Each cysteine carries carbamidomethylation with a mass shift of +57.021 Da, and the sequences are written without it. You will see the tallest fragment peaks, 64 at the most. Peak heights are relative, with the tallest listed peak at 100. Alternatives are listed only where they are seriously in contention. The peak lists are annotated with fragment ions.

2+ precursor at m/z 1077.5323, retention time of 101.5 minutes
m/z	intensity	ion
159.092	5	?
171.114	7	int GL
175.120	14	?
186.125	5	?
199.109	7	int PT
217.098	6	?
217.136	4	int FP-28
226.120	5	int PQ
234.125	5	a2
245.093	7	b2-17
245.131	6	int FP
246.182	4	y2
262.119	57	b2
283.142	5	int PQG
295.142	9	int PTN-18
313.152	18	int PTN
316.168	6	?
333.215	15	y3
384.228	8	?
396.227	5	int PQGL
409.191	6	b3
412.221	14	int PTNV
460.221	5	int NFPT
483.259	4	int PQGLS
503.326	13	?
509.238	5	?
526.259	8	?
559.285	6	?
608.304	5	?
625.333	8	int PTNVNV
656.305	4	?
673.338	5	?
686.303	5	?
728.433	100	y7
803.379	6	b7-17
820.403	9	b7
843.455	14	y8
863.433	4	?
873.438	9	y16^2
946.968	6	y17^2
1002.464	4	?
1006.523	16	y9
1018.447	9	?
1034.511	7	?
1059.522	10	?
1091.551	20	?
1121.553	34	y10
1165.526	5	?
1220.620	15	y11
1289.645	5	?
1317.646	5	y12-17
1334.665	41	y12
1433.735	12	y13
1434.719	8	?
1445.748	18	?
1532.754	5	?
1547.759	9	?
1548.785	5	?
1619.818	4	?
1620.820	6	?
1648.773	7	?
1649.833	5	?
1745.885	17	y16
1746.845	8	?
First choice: FNFPTNVNVDYDPQGLSVK
Confidence in the match: 0.99
Theoretical neutral mass: 2153.0429 Da | Share of listed intensity explained: 67% | Bonds covered: 11 of 18 | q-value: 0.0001 | Neutral mass: 2153.050 Da

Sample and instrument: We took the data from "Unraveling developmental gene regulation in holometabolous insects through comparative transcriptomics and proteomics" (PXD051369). Source organism: Bombyx mori. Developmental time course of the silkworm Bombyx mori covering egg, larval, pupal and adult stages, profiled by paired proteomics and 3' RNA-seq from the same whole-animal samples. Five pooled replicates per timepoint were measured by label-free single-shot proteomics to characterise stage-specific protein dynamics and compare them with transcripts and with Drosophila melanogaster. The sample: material: whole animal; time: pupa, day 3 post-pupation; stage: pupa. Enzyme: trypsin. Spectra were recorded on Orbitrap Exploris 480 using HCD fragmentation.